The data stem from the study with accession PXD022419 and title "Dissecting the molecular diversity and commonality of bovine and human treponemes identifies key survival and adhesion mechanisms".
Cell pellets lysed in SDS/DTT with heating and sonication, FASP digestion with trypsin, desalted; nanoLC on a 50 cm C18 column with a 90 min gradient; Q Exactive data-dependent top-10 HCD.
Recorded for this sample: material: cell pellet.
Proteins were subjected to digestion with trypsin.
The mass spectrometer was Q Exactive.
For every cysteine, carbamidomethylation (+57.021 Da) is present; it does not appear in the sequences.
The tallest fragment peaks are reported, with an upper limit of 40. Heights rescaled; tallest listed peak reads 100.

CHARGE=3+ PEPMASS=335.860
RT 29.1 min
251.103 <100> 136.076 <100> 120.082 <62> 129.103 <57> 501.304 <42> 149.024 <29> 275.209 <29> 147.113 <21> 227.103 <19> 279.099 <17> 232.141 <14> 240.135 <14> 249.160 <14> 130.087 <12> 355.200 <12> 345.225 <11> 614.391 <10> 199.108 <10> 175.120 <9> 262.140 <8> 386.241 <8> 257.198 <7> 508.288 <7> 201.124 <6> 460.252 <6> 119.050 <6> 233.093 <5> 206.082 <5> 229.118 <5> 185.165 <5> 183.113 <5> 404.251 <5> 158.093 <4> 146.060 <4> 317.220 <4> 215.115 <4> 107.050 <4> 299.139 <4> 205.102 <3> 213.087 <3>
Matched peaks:
y1+ +K: 147.113
y2+ +K: 275.209
y3+ +E: 404.251
y4+ +P: 501.304
y5+ +L: 614.391
b2+ +LD: 229.118
y1-H2O+: 129.103
y1-NH3+: 130.087
y2-H2O+: 257.198
y3-H2O+: 386.241
a2+: 201.124
internal PEK: 355.200
immonium Y: 136.076
Call: LDYLPEKK
Certainty: 99%
Modifications: none; Molecular formula: C47H76N10O14; Calculated mass: 1004.5542 Da; Intensity explained: 45%; Cleavages seen: 6 of 7; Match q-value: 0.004; From protein: Urocanate hydratase (hutU, A0A0B7GRK8); Position in protein: 15-22; Observed mass: 1004.558 Da